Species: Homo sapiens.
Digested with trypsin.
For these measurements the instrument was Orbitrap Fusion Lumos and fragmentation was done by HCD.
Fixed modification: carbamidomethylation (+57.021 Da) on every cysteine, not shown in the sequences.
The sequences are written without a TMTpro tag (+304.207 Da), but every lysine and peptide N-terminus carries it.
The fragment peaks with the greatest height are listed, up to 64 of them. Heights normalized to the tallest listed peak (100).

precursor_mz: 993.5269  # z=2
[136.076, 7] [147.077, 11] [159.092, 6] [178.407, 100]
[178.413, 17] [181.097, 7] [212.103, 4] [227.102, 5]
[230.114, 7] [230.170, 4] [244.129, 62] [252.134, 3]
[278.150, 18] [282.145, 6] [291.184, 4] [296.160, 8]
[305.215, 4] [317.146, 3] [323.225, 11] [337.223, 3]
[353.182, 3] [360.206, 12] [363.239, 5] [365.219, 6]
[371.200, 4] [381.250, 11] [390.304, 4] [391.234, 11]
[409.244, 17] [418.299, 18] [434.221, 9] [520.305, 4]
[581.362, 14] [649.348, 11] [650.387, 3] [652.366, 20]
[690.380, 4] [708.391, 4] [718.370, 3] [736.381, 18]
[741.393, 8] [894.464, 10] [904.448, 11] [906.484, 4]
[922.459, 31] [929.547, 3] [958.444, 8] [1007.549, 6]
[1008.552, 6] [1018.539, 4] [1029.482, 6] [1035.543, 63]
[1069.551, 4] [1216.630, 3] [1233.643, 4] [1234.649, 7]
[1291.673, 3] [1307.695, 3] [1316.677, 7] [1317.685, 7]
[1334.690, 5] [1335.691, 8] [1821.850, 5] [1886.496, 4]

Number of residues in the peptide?
16 residues.

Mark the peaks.
y(1) at 147.08 | y(2) at 244.13 | y(6) at 652.37 | b(3) at 520.31 | b(4) at 649.35 | b(5) at 736.38 | b(6) at 922.46 | b(7) at 1035.54 | b(9) at 1233.64 | b(10) at 1334.69 | y(2)-NH3 at 227.10 | b(5)-H2O at 718.37 | b(6)-H2O at 904.45 | b(10)-H2O at 1316.68 | a(6) at 894.46 | a(7) at 1007.55 | internal-TPP-H2O at 278.15 | internal-TPP at 296.16 | internal-PPTI at 409.24 | imm(W) at 159.09 | whole tag at 305.22 | a(7) isotope at 1008.55 | b(9) isotope at 1234.65 | b(10)-H2O isotope at 1317.69

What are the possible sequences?
SGAESWLPTTPPTIPQ
Estimated probability: 99%

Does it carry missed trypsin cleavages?
No site was missed.